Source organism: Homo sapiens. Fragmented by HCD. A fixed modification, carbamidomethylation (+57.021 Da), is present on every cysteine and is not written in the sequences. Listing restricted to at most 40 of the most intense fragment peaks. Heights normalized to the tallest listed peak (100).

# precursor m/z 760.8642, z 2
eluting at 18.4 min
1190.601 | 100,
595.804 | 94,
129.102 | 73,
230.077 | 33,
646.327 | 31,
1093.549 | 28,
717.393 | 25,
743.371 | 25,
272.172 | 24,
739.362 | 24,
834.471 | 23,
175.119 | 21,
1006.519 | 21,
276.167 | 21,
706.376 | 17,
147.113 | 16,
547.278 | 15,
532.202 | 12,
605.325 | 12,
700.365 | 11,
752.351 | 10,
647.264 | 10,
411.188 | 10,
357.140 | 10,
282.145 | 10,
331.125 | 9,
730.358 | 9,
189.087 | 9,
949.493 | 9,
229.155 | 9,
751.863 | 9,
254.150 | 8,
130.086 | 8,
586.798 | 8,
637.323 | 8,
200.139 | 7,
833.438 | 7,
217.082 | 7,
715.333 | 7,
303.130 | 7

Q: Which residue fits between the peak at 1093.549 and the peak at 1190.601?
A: The match is proline (P): gap 97.052, residue mass 97.053.

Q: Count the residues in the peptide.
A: The peptide has 14 residues.

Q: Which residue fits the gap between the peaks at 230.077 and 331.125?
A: The gap amounts to 101.048; the matching residue is threonine (T) at residue mass 101.048.

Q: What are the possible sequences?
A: [+43.0058]-ADTPSGDKTSLETR (99%)

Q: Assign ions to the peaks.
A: y11 1190.601, y11++ 595.804, b2 230.077, y12++ 646.327, y10 1093.549, y7 834.471, y1 175.119, y9 1006.519, y2 276.167, y6 706.376, y10++ 547.278, y5 605.325, precursor-NH3++ 752.351, internal PSGD 357.140, b3 331.125, internal TS 189.087, y8 949.493, precursor-H2O++ 751.863, y11-H2O++ 586.798, y12-H2O++ 637.323, internal DT 217.082, a3 303.130

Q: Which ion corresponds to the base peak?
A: m/z 1190.601 is identified as y11, representing the last 11 residues (PSGDKTSLETR), charge 1+.

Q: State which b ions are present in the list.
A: b2 and b3.

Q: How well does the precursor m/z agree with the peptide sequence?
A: The calculated value is m/z 760.8630, and the resulting error is +1.6 ppm.

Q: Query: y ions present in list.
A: y1, y2, y5, y6, y7, y8, y9, y10, y11 and y12.